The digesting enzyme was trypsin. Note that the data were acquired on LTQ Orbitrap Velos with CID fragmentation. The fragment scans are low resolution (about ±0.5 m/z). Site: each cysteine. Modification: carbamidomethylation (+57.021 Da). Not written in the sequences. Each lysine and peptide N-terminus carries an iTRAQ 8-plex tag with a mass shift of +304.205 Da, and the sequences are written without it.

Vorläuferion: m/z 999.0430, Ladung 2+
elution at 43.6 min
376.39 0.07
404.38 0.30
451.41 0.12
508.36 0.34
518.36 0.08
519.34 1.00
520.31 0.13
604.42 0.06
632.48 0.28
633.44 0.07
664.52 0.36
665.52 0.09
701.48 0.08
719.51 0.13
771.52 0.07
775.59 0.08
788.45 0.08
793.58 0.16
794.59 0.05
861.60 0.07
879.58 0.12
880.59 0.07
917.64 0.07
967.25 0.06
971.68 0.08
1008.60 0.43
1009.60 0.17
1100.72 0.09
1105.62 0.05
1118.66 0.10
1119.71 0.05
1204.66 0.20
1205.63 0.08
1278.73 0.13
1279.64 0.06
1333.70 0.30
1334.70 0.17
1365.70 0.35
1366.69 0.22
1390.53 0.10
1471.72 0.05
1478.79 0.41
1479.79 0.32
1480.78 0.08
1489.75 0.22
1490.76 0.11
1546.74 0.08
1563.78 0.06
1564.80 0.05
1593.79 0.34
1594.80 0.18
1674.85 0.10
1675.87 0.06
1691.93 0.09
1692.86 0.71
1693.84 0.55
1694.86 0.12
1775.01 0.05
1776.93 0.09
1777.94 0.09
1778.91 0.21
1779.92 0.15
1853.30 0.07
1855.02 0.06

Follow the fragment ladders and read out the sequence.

The precursor is at m/z 999.0430, its charge is 2+, and its neutral mass is 1996.071 Da.

y ladder as read from the C-terminus, with water plus a proton (19.018) as the base:
y1 451.41: +432.39 = K(+304.21)
y2 508.36: +56.95 = G
y(n) 664.52: +156.16 = a gap that fits R, or G + V (order open)
y(n) 793.58: +129.06 = E
y(n) 1118.66: +325.08 = unidentified residues
y(n) 1278.73: +160.07 = C(+57.02)
y(n) 1365.70: +86.97 = S
y(n) 1478.79: +113.09 = L/I
y(n) 1593.79: +115.00 = D
Between the last y ion and the whole peptide (MH+): 403.29 = V with the terminal +304.21

Take a proton (1.007) as the start and read the b series from the N-terminus:
b1 404.38: +403.37 = V with the terminal +304.21
b2 519.34: +114.96 = D
b3 632.48: +113.14 = L/I
b4 719.51: +87.03 = S
b5 879.58: +160.07 = C(+57.02)
b6 1008.60: +129.02 = E
b7 1105.62: +97.02 = P
b8 1204.66: +99.04 = V
b9 1333.70: +129.04 = E
b(n) 1489.75: +156.05 = a gap that fits R, or G + V (order open)
b(n) 1546.74: +56.99 = G
From the last b ion to the whole peptide (MH+, less water): 432.33 = K(+304.21)

These steps get as far as VDLSCEPVE<gap 156.05>GK, leaving the gaps open. Read L as L or I.

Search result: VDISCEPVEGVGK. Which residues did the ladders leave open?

The gap of 156.05 is GV, calculated 156.090.
Calculated mass 1996.076 Da; observed 1996.071 Da.

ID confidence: 0.99
Assignments:
- 451.41: y1
- 508.36: y2
- 664.52: y4
- 793.58: y5
- 1118.66: y8
- 1278.73: y9
- 1365.70: y10
- 1478.79: y11
- 1593.79: y12
- 404.38: b1
- 519.34: b2
- 632.48: b3
- 719.51: b4
- 879.58: b5
- 1008.60: b6
- 1105.62: b7
- 1204.66: b8
- 1333.70: b9
- 1489.75: b11
- 1546.74: b12
- 775.59: y5-H2O
- 971.68: y7-H2O
- 1100.72: y8-H2O
- 788.45: y12-H2O++
- 701.48: b4-H2O
- 861.60: b5-H2O
- 1471.72: b11-H2O
- 376.39: a1
- 604.42: a3
- 520.31: b2 13C
- 633.44: b3 13C
- 665.52: y4 13C
- 794.59: y5 13C
- 880.59: b5 13C
- 1009.60: b6 13C
- 1119.71: y8 13C
- 1205.63: b8 13C
- 1279.64: y9 13C
- 1334.70: b9 13C
- 1366.69: y10 13C
- 1479.79: y11 13C
- 1490.76: b11 13C
- 1594.80: y12 13C